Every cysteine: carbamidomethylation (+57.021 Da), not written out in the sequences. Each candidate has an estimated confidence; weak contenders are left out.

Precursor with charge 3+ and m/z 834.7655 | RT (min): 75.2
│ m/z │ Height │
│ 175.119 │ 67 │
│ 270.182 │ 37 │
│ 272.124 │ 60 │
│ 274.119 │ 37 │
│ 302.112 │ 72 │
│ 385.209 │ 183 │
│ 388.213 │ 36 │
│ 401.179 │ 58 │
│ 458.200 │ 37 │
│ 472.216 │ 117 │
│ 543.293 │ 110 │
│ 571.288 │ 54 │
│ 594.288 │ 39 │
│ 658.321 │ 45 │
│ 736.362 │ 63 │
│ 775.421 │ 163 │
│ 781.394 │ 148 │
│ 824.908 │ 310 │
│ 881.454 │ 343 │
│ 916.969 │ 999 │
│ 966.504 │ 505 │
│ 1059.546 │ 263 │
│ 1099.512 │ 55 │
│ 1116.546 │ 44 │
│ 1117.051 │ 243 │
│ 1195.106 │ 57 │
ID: LGVDWVALSFVQAPEDMAELRR, confident
Modified residues: none
Chemical formula: C112H176N30O33S
Calculated mass: 2501.2737 Da
Bond coverage: 13 of 21
Precursor neutral mass: 2501.275 Da
Stretches of unproven order: G2-V3, F10-V11, P14-D16, M17-R21
Fragment annotation: y(1) at 175.119, y(6) at 775.421, y(6)^2 at 388.213, y(9) at 1116.546, y(10)^2 at 594.288, y(11)^2 at 658.321, y(13)^2 at 781.394, y(14)^2 at 824.908, y(15)^2 at 881.454, y(16)^2 at 916.969, y(17)^2 at 966.504, y(18)^2 at 1059.546, y(19)^2 at 1117.051, y(21)^2 at 1195.106, b(3) at 270.182, b(4) at 385.209, b(5) at 571.288, y(9)-NH3 at 1099.512, a(5) at 543.293, int. GVD at 272.124, int. DW-CO at 274.119, int. DW at 302.112, int. VDW at 401.179, int. GVDW at 458.200, int. DWVA at 472.216

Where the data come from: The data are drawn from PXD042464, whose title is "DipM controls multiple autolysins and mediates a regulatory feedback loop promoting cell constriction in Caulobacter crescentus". The biological source of the sample is Caulobacter vibrioides. Experimental condition: strain: NA1000 derivative; material: cells; extract: anti-FLAG co-immunoprecipitation after formaldehyde crosslinking. The proteins underwent trypsin digestion. Fragmentation was carried out by HCD, with Q Exactive Plus as the instrument.